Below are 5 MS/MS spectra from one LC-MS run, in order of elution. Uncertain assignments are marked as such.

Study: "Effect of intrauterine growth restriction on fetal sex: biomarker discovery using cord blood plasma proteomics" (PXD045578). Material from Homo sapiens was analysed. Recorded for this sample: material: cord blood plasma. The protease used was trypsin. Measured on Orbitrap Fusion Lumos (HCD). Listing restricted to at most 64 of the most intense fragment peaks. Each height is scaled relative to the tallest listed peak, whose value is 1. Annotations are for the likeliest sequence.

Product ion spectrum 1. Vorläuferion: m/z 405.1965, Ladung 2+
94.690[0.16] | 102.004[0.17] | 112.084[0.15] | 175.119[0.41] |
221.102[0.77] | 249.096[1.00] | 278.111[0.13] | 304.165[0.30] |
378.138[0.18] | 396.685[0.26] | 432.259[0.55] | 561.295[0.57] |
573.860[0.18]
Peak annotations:
175.119: y(1)+ +R
561.295: y(5)+
249.096: b(2)+ +[Gln->pyro-Glu]-QH
221.102: a(2)+
396.685: precursor-NH3++
Peptide: [Gln->pyro-Glu]-QHDITGR
Estimated probability: 0.80

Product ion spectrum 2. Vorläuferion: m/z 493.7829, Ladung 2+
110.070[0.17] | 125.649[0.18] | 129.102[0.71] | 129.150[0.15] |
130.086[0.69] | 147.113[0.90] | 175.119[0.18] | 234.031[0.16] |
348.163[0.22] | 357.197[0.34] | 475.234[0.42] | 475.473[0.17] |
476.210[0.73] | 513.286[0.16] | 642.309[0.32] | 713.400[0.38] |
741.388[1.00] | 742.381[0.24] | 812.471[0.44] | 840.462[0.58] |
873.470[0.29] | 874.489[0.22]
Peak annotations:
147.113: y(1)+ +K
873.470: y(7)+
513.286: b(4)+
642.309: b(5)+ +E
741.388: b(6)+ +V
840.462: b(7)+ +V
129.102: y(1)-H2O+
130.086: y(1)-NH3+
Peptide: LNEREVVK
Estimated probability: 0.85
Modifications: none; Taxon: Homo sapiens; Order not fixed by the main ion series: N2-R4

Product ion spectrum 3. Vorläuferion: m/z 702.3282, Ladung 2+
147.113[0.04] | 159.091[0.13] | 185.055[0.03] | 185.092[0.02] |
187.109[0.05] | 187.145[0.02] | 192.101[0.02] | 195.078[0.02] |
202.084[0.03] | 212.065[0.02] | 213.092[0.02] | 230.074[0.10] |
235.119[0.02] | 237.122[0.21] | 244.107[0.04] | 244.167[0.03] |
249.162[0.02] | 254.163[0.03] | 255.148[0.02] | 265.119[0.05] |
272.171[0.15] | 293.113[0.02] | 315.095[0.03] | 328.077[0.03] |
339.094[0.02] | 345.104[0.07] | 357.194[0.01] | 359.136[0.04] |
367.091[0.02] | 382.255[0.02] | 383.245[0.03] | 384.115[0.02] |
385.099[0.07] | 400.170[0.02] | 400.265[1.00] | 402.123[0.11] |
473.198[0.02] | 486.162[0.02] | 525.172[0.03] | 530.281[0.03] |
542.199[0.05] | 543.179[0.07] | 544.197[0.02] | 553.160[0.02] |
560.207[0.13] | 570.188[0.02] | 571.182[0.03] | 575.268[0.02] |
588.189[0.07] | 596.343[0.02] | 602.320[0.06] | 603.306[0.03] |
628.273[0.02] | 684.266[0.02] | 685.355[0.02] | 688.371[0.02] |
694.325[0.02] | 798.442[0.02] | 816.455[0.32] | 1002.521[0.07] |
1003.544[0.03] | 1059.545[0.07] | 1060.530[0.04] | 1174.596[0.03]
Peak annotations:
147.113: y(1)+ +K
400.265: y(3)+ +PR
602.320: y(5)+ +SD
816.455: y(7)+ +LT
1002.521: y(8)+ +W
1059.545: y(9)+ +G
530.281: y(9)++
1174.596: y(10)+ +D
230.074: b(2)+ +DN
345.104: b(3)+ +D
402.123: b(4)+ +G
382.255: y(3)-H2O+
383.245: y(3)-NH3+
685.355: y(6)-H2O+
798.442: y(7)-H2O+
212.065: b(2)-H2O+
328.077: b(3)-NH3+
384.115: b(4)-H2O+
385.099: b(4)-NH3+
570.188: b(5)-H2O+
571.182: b(5)-NH3+
684.266: b(6)-NH3+
202.084: a(2)+
244.107: internal GW
359.136: internal DGW
159.091: imm(W)
Peptide: DNDGWLTSDPRK
Estimated probability: 0.99
Modifications: none; Taxon: Homo sapiens; Order not fixed by the main ion series: D1-N2, L6-T7, S8-D9, P10-R11

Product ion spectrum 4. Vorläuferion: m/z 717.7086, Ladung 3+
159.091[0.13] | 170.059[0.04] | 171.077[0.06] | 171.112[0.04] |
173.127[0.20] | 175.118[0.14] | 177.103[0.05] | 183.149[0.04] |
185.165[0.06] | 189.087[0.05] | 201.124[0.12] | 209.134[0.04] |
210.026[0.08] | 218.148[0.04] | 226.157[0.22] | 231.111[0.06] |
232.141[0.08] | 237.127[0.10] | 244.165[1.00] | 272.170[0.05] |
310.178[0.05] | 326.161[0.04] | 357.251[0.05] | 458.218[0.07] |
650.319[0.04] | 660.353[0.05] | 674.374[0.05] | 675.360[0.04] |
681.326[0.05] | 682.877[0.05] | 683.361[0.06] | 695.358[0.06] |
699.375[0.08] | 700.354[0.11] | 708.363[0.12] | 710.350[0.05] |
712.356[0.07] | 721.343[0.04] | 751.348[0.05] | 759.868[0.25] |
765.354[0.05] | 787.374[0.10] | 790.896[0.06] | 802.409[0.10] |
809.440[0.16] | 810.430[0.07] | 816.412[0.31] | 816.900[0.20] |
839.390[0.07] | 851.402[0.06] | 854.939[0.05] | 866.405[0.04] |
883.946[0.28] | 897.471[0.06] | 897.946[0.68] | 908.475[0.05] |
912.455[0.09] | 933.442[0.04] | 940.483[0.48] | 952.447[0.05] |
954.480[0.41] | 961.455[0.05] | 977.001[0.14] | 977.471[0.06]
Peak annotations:
244.165: y(2)+ +PK
357.251: y(3)+ +L
682.877: y(11)++
458.218: b(3)+ +WRD
787.374: b(6)+ +SLE
695.358: b(11)++
759.868: b(12)++ +E
816.412: b(13)++ +L
897.946: b(14)++ +Y
954.480: b(15)++ +L
226.157: y(2)-H2O+
674.374: y(11)-NH3++
326.161: b(2)-NH3+
751.348: b(12)-NH3++
171.112: internal IG
173.127: internal SL-CO
201.124: internal SL
159.091: imm(W)
Peptide: WRDSLEFREIGELYLPK
Estimated probability: 0.90
Modifications: none; Taxon: Homo sapiens; Order not fixed by the main ion series: W1-D3, S4-E6, F7-G11, P16-K17

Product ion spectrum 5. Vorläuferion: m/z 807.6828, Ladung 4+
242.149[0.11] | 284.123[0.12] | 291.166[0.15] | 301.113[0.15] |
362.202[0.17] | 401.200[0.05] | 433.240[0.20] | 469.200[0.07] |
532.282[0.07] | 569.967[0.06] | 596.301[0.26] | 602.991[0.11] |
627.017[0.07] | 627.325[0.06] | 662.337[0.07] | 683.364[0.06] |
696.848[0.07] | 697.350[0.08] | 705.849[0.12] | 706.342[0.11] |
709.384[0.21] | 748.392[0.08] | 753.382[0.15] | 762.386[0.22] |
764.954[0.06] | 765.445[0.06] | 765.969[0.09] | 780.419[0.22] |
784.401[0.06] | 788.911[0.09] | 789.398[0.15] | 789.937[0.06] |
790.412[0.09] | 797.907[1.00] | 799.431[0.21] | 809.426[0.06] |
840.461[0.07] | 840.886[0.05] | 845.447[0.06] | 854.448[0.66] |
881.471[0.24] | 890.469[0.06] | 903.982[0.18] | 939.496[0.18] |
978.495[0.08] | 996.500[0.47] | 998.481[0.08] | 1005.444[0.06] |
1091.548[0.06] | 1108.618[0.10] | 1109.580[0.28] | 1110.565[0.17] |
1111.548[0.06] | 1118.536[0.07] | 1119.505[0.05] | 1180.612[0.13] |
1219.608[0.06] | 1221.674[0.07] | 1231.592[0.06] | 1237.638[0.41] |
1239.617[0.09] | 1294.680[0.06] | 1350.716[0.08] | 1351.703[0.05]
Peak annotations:
291.166: y(3)+ +GSK
362.202: y(4)+ +A
433.240: y(5)+ +A
596.301: y(6)+ +Y
709.384: y(7)+ +L
780.419: y(8)+ +A
881.471: y(9)+ +T
996.500: y(10)+ +D
1109.580: y(11)+ +L
1180.612: y(12)+ +A
1237.638: y(13)+ +G
1350.716: y(14)+ +L
301.113: b(3)+ +NGE
662.337: b(12)++
705.849: b(13)++ +S
762.386: b(14)++ +L
797.907: b(15)++ +A
854.448: b(16)++ +L
569.967: b(16)+++
903.982: b(17)++ +V
602.991: b(17)+++
939.496: b(18)++ +A
683.364: b(20)+++ +LG
840.461: b(25)+++
978.495: y(10)-H2O+
469.200: b(5)-H2O+
696.848: b(13)-H2O++
753.382: b(14)-H2O++
788.911: b(15)-H2O++
789.398: b(15)-NH3++
845.447: b(16)-H2O++
242.149: internal ALG
401.200: internal ALDT
697.350: b(13)-H2O++ isotope
Peptide: NGESVKLHLETDSLALVALGALDTALYAAGSK
Estimated probability: 0.99
Modifications: none; Order not fixed by the main ion series: N1-E3, S4-D12, G30-K32